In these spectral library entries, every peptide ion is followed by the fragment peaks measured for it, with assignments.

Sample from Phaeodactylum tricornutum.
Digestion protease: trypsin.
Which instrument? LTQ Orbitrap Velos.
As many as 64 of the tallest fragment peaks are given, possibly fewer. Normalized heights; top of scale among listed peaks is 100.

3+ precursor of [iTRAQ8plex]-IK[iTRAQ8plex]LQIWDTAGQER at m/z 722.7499
1317.641: 7
1316.687: 7
1203.577: 12 y10+
1199.662: 10
1140.607: 9
1138.598: 14
1075.520: 26 y9+
1038.526: 9
1010.565: 19
1009.579: 7
1003.104: 8
996.579: 20 b12++
975.551: 10
974.533: 42
973.532: 21
962.433: 37 y8+
940.540: 8
931.524: 100
913.021: 6
875.483: 42 y12++ isotope
874.979: 34 y12++
839.512: 12 b9++
821.395: 7
804.396: 7
776.347: 20 y7+
753.467: 56 b7++
724.653: 14
724.535: 15
724.352: 16
721.129: 18
720.954: 17
720.491: 14
717.079: 45 parent-NH3+++
716.751: 26 parent-H2O+++
712.912: 67
712.413: 32
696.446: 10
695.958: 17 b6++
695.710: 7
687.395: 30
686.727: 22
686.403: 9
680.711: 8
676.437: 10
661.326: 38 y6+
605.381: 22
602.913: 74 b5++
602.413: 12
548.368: 23
546.371: 62 b4++
545.871: 12
540.788: 8
482.342: 23 b3++
425.801: 24 b2++
418.293: 30 b1+
404.278: 18
305.208: 19
246.156: 18
221.193: 11
219.194: 29
201.183: 7
175.119: 20 y1+
147.109: 7
143.100: 9
How sure: confident

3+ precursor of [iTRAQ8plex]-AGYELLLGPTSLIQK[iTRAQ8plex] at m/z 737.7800
1388.773: 9 b11-H2O+
1319.715: 16
1260.780: 17 y9+
1220.625: 10
1191.684: 19
1147.696: 55 y8+
1121.648: 88 b8+
1090.674: 51 y7+
1064.628: 100 b7+
981.549: 21
954.055: 10
951.543: 83 b6+
906.525: 59
906.191: 20
892.575: 20 y5+
885.188: 10
868.828: 31
868.500: 11
862.828: 25
838.456: 54 b5+
831.462: 11
805.545: 24 y4+
777.475: 53
761.477: 16
751.427: 32
731.776: 21 parent-H2O+++
725.371: 22 b4+
694.888: 44
692.458: 83 y3+
689.895: 10
689.384: 10
685.882: 52
660.369: 17
648.395: 26
630.896: 20 y9++
624.365: 13
614.872: 11
610.820: 15
610.316: 10
579.374: 87 y2+
574.350: 58 y8++
565.344: 12 y8-H2O++
564.399: 10
562.349: 20 y2-NH3+
561.325: 19
545.841: 81 y7++
537.280: 10
536.838: 11 y7-H2O++
536.790: 10
532.817: 18
509.801: 10
508.339: 21
476.276: 43
451.315: 75 y1+
419.733: 30
389.242: 30
346.733: 12 y3++
307.140: 10
305.213: 12 tag ion
231.098: 30
230.114: 52
219.194: 18
159.092: 17
136.076: 17 Imm-Y
How sure: confident